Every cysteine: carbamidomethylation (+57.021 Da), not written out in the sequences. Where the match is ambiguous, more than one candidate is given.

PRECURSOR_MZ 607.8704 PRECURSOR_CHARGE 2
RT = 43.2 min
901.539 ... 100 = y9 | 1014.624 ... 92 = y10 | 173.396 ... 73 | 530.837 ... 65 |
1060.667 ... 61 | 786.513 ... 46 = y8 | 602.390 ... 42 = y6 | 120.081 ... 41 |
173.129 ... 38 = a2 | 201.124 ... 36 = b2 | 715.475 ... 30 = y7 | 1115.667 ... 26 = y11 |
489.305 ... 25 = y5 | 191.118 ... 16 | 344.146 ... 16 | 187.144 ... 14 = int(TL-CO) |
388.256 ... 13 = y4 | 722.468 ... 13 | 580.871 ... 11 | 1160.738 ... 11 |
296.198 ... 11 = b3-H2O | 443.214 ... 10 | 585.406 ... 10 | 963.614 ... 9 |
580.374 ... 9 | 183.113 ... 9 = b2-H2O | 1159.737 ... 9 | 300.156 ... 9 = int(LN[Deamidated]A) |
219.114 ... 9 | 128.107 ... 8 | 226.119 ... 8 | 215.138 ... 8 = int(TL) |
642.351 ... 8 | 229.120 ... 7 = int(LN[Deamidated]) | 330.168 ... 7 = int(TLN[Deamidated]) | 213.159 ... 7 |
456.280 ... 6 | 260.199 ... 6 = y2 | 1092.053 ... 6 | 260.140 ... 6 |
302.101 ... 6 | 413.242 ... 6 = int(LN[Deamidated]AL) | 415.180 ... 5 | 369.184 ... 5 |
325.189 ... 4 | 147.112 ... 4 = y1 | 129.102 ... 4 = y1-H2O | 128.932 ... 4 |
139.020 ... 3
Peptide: VTLN[Deamidated]ALLTGAIK, probability 0.99
PTMs: deamidation on N4
Calculated mass: 1213.7282 Da
Intensity explained: 55%
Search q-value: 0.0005
Protein: Putative 2-aminoethylphosphonate-binding periplasmic protein (phnS, A0A0D8FUI5)
Taxon: Ferrimicrobium acidiphilum
Observed mass: 1213.726 Da
Residues whose order the peaks leave open: G9-A10

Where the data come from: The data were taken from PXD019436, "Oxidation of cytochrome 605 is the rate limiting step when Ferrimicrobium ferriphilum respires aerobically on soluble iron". The biological material was derived from Ferrimicrobium acidiphilum DSM 19497. Recorded for this sample: run type: fraction series; strain: DSM 19497; material: cells; fraction: basic reverse phase fraction 03. The enzyme used for digestion was trypsin. How were the spectra acquired? On Orbitrap Fusion, using HCD.